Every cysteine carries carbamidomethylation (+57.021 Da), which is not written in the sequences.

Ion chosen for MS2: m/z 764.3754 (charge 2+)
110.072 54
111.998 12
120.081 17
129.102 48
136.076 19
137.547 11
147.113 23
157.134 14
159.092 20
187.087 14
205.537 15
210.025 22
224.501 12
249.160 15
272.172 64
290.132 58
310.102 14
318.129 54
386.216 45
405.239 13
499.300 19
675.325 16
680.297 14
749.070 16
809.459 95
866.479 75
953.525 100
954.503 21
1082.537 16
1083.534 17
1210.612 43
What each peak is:
imm. W 159.092
y2 272.172
a2 290.132
b2 318.129
y3 386.216
y8^2 405.239
y4 499.300
y8 809.459
y9 866.479
y10 953.525
y12 1210.612
Possible sequences:
#1 MWEQSGPGGVINPR, 99%
Mods: none; Molecular formula: C66H102N20O20S; Calculated mass: 1526.7300 Da; Share of listed intensity explained: 60%; Residues whose order the peaks leave open: M1-W2, E3-Q4, P7-V10, P13-R14

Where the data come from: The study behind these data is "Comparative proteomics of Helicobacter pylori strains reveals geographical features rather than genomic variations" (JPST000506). The study profiles the whole proteomes of 7 Helicobacter pylori strains by LC-MS/MS. It searches the data against a non-redundant tryptic peptide database built from 52 sequenced H. pylori genomes, so that strains without a sequenced genome can also be analysed. Strains are clustered by proteome profile and compared with genome-based clustering, and phosphorylation sites are identified. The sample: organism: Helicobacter pylori. Protease used: trypsin.